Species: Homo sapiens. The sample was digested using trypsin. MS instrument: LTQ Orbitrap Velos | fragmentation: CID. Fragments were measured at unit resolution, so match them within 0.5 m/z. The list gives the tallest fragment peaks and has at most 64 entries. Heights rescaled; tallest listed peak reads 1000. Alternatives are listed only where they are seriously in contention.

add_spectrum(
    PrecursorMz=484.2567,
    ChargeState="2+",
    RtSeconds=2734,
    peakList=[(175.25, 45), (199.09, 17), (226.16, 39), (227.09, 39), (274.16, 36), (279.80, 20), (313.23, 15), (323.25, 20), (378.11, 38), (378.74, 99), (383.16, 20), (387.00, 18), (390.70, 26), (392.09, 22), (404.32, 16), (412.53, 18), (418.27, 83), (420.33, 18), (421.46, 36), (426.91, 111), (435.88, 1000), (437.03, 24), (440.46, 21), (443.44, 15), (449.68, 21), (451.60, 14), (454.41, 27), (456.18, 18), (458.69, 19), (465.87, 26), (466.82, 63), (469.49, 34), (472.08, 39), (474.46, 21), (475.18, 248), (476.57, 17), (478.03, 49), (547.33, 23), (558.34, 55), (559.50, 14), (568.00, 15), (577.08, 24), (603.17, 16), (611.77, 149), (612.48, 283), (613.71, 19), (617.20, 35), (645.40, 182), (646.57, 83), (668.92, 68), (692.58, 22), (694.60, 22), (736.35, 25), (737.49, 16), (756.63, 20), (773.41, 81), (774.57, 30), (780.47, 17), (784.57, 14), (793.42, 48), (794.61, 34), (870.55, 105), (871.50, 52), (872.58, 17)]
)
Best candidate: PPQSHFVR, probability 0.99
Mods: none; Mass error: -4.9 ppm; Backbone bonds with an ion: 7 of 7; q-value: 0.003; Protein's organism: Homo sapiens; Specificity: one end was not made by the enzyme; Order taken from the database: none
Annotated peaks:
175.25	y(1)
274.16	y(2)
558.34	y(4)
279.80	y(4) 2+
645.40	y(5)
773.41	y(6)
870.55	y(7)
435.88	y(7) 2+
547.33	b(5)
793.42	b(7)
426.91	y(7)-H2O 2+
475.18	prec-H2O 2+
559.50	y(4) isotope
646.57	y(5) isotope
774.57	y(6) isotope
871.50	y(7) isotope